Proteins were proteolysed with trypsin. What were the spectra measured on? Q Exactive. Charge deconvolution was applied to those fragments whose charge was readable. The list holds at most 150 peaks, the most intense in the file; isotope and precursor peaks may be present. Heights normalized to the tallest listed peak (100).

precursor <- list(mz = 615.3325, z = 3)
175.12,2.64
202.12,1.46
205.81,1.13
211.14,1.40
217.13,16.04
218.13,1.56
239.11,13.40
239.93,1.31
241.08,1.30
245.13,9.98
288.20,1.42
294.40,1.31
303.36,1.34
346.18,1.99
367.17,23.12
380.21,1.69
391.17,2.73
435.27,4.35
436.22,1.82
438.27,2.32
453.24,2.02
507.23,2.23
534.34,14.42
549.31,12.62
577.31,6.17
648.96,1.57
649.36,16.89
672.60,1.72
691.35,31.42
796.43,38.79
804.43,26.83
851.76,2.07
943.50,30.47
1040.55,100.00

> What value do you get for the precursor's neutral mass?
That works out to 1842.976 Da: (m/z − 1.00728) × 3.

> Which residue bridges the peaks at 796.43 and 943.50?
The spacing comes out at 147.07. That corresponds to phenylalanine (F), residue mass 147.07.

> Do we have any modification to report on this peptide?
No, nothing to report.

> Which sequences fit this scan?
THQPINIPFFDVFLR 99%

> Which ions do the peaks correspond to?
{"175.12": "y1", "211.14": "internal PI", "217.13": "internal PF-28", "218.13": "internal PF-28 13C", "239.11": "b2", "245.13": "internal PF", "288.20": "y2", "346.18": "b6^2", "367.17": "b3", "435.27": "y3", "438.27": "internal PINI", "453.24": "internal QPIN", "534.34": "y4", "549.31": "a5", "577.31": "b5", "649.36": "y5", "691.35": "b6", "796.43": "y6", "804.43": "b7", "943.50": "y7", "1040.55": "y8"}

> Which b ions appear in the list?
b2, b3, b5, b6 and b7.